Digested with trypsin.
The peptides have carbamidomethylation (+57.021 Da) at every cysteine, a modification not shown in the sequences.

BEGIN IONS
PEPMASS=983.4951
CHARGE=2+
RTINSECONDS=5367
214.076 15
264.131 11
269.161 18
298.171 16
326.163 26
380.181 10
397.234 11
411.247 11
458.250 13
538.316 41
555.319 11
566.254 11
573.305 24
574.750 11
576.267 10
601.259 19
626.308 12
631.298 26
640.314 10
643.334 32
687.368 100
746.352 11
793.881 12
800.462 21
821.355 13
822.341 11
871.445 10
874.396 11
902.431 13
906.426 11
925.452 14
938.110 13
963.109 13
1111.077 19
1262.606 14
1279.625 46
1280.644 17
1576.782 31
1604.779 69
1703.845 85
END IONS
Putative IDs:
  LTTAANAGDYSTLPDIVLM (fairly confident, 85%)
Mods: none
Elemental formula: C86H140N20O30S
Precursor error: -0.4 ppm
Share of listed intensity explained: 49%
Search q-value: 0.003
Measured neutral mass: 1964.976 Da
Fragment annotation: 298.171 is b3-H2O, 626.308 is b7-NH3, 643.334 is b7, 687.368 is y6, 800.462 is y7, 1262.606 is b13-NH3, 1279.625 is b13, 1576.782 is a16, 1604.779 is b16, 1703.845 is b17